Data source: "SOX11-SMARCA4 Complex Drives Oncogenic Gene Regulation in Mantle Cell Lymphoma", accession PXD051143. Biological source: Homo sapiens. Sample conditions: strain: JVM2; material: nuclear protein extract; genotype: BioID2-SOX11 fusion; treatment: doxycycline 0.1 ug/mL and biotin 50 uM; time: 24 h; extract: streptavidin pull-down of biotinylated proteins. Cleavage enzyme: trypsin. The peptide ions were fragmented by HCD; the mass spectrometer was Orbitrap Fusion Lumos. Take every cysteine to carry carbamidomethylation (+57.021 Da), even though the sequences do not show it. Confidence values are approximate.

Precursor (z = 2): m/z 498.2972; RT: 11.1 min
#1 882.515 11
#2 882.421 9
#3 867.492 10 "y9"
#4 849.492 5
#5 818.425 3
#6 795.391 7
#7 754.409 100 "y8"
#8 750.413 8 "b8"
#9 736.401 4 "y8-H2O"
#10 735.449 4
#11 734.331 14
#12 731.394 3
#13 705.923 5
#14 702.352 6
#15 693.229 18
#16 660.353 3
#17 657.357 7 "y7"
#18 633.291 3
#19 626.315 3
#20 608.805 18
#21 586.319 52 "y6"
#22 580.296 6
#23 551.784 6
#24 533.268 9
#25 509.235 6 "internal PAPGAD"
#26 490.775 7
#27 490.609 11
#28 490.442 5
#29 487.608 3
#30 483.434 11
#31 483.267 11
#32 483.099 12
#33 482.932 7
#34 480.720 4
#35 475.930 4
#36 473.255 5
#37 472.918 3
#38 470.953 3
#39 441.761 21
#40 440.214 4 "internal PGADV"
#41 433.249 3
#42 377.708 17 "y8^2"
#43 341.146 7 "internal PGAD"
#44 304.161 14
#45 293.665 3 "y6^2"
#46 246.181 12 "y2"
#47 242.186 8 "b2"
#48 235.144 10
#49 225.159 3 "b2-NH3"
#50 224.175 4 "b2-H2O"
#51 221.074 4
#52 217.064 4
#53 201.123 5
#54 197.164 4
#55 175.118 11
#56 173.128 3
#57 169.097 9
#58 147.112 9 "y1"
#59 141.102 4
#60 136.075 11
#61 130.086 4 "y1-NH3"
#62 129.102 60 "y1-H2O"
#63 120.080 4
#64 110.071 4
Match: KLPAPGADVK
Match probability: 99%
Chemical formula: C45H78N12O13
Calculated mass: 994.5811 Da
Intensity explained: 49%
Source protein: Histone-lysine N-methyltransferase EHMT1 (EHMT1, Q9H9B1)
Protein positions: 190-199
Organism: Homo sapiens